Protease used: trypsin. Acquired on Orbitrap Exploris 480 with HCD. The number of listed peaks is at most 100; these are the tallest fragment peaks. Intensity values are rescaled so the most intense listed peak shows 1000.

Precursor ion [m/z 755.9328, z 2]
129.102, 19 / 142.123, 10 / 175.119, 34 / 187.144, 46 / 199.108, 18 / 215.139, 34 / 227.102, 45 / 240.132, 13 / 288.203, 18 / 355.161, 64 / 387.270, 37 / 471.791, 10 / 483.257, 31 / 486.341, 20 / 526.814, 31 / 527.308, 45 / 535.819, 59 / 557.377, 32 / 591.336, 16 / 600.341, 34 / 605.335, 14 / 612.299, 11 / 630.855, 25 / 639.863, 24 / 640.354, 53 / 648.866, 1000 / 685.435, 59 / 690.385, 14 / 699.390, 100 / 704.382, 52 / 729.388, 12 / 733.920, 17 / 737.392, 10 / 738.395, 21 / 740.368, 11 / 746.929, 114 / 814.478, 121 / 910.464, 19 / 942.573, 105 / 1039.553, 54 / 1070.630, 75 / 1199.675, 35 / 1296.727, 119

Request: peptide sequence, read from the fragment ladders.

For precursor m/z 755.9328 and charge 2+: neutral mass 1509.851 Da.

y series, read from the C-terminus, starting from water plus a proton (19.018):
y1 175.119: +156.101 = R
y2 288.203: +113.084 = L/I
y3 387.270: +99.067 = V
y4 486.341: +99.071 = V
y5 557.377: +71.036 = A
y6 685.435: +128.058 = Q
y7 814.478: +129.043 = E
y8 942.573: +128.095 = K
y9 1070.630: +128.057 = Q
y10 1199.675: +129.045 = E
y11 1296.727: +97.052 = P
From the last y ion up to MH+: 214.13 = tentatively L/I + T, order unknown

Reading, N- to C-terminus: [gap 214.13]PEQKEQAVVLR (unresolved stretches are given as masses). Read L as L or I.

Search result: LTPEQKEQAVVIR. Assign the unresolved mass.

214.13 Da is LT, whose residues add up to 214.132.
Calculated mass 1509.851 Da; observed 1509.851 Da.

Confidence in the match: 0.99
Fragment annotation: 175.12 y_1 | 187.14 a_2 | 199.11 TP internal | 215.14 b_2 | 227.10 PE internal | 288.20 y_2 | 355.16 PEQ internal | 387.27 y_3 | 471.79 y_8^2 | 483.26 PEQK internal | 486.34 y_4 | 526.81 y_9-18^2 | 527.31 y_9-17^2 | 535.82 y_9^2 | 557.38 y_5 | 591.34 y_10-18^2 | 600.34 y_10^2 | 612.30 PEQKE internal | 639.86 y_11-18^2 | 640.35 y_11-17^2 | 648.87 y_11^2 | 685.44 y_6 | 690.39 y_12-18^2 | 699.39 y_12^2 | 746.93 parent-18^2 | 814.48 y_7 | 942.57 y_8 | 1070.63 y_9 | 1199.68 y_10 | 1296.73 y_11